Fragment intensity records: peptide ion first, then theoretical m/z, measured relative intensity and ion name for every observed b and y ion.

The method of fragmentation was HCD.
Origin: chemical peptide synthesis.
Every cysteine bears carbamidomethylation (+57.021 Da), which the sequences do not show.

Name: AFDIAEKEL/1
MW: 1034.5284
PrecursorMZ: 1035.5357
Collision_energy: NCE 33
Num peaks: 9
219.113 14 b2
334.140 100 b3
389.239 27 y3
447.224 17 b4
518.261 18 b5
589.319 5 y5
647.304 6 b6
702.403 3 y6
904.441 20 b8

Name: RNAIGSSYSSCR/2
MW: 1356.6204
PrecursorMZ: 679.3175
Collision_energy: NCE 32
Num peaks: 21
175.119 75 y1
271.151 9 b2
335.150 6 y2
342.188 12 b3
422.182 7 y3
455.272 21 b4
509.214 12 y4
512.294 6 b5
599.326 11 b6
672.277 10 y5
686.358 26 b7
759.309 6 y6
846.341 8 y7
849.421 39 b8
903.362 52 y8
936.453 37 b9
1016.447 24 y9
1023.485 29 b10
1087.484 36 y10
1183.516 24 b11
1201.527 100 y11

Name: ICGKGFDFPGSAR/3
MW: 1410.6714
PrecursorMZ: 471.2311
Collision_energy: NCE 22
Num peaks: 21
175.119 2 y1
244.135 87 y5^2
274.122 12 b2
317.669 9 y6^2
333.188 2 y3
389.681 14 b7^2
390.210 27 y4
448.717 2 y8^2
459.238 1 b4
463.215 31 b8^2
487.262 98 y5
511.742 3 b9^2
541.275 2 y10^2
569.786 44 y11^2
634.331 10 y6
649.801 100 y12^2
663.328 4 b6
749.358 3 y7
778.355 16 b7
925.424 24 b8
953.448 4 y9